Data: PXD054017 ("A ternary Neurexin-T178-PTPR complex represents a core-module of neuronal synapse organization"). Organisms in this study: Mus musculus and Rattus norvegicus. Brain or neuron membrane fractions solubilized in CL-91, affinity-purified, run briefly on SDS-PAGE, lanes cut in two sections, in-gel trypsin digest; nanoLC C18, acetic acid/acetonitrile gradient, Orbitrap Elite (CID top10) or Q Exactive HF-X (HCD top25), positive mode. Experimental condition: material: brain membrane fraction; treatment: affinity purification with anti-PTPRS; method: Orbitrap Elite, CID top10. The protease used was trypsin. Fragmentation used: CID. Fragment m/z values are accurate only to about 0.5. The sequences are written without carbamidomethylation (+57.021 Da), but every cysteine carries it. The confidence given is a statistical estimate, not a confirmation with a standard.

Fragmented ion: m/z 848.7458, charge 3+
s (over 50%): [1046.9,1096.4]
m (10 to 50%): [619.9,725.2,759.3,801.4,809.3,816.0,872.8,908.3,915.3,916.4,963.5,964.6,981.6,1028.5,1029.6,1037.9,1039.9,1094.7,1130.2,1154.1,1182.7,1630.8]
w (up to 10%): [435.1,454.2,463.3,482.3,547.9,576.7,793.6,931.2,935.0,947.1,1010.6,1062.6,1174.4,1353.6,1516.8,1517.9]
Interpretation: VILQPLEGIMGSDYINANYVDGY
Certainty: 90%
Calculated monoisotopic mass: 2543.2254 Da
Bonds covered: 13 of 22
Observed mass: 2543.216 Da
Peptide ends: one end was not made by the enzyme
Peak labels: {"y4-H2O": 435.1, "b4": 454.2, "b10 2+": 547.9, "b11 2+": 576.7, "b12 2+": 619.9, "b14 2+": 759.3, "b7": 793.6, "y7": 801.4, "b16 2+": 872.8, "b17 2+": 908.3, "y8": 915.3, "b9": 963.5, "b9 13C": 964.6, "y9-H2O": 1010.6, "y9": 1028.5, "b19 2+": 1046.9, "b10": 1094.7, "b20 2+": 1096.4, "b13": 1353.6, "b14": 1516.8, "b14 13C": 1517.9}